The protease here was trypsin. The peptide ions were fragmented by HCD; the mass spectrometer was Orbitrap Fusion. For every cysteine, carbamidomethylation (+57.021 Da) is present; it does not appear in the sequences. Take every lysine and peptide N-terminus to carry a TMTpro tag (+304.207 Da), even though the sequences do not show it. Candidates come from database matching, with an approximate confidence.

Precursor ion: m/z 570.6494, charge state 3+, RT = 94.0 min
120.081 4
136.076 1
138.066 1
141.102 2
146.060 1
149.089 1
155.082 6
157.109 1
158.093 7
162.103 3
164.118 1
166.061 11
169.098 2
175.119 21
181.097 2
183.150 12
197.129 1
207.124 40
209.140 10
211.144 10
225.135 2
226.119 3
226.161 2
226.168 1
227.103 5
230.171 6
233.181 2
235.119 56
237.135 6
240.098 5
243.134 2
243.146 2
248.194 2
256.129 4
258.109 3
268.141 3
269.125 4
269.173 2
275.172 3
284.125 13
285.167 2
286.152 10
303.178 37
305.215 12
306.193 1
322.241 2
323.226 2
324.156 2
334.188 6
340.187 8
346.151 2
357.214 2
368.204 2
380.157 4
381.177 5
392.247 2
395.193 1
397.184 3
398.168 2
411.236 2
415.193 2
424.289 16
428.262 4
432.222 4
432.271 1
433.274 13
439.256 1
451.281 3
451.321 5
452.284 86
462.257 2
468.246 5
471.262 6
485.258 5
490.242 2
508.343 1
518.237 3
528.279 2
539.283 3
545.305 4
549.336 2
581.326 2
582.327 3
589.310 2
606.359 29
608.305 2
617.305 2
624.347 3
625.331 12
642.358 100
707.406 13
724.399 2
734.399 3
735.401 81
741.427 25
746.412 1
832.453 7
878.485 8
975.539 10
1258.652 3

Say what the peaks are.
175.119 y1 +R, 303.178 y2 +Q, 432.222 y3 +E, 545.305 y4 +L, 642.358 y5 +P, 741.427 y6 +V, 878.485 y7 +H, 975.539 y8 +P, 1258.652 y11 +PGE, 452.284 b1 +F, 549.336 b2 +P, 606.359 b3 +G, 735.401 b4 +E, 832.453 b5 +P, 485.258 b6++ +H, 157.109 y1-H2O, 158.093 y1-NH3, 285.167 y2-H2O, 286.152 y2-NH3, 415.193 y3-NH3, 528.279 y4-NH3, 624.347 y5-H2O, 625.331 y5-NH3, 724.399 y6-NH3, 424.289 a1, 707.406 a4, 155.082 internal PG, 183.150 internal PL-CO, 197.129 internal VP, 207.124 internal PH-CO, 209.140 internal HV-CO, 211.144 internal PL, 227.103 internal EP, 235.119 internal PH, 237.135 internal HV, 240.098 internal EQ-H2O, 243.134 internal LE, 258.109 internal EQ, 284.125 internal PGE, 334.188 internal PHV, 340.187 internal PLE, 381.177 internal PGEP, 439.256 internal VPLE, 468.246 internal PLEQ, 518.237 internal PGEPH, 617.305 internal PGEPHV, 120.081 F immonium, 305.215 whole tag

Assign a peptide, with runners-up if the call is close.
FPGEPHVPLEQR
Reliability: near certain, 99%

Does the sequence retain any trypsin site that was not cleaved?
None.

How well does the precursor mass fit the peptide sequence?
The m/z should be 570.6480 in theory, so the error is +2.5 ppm.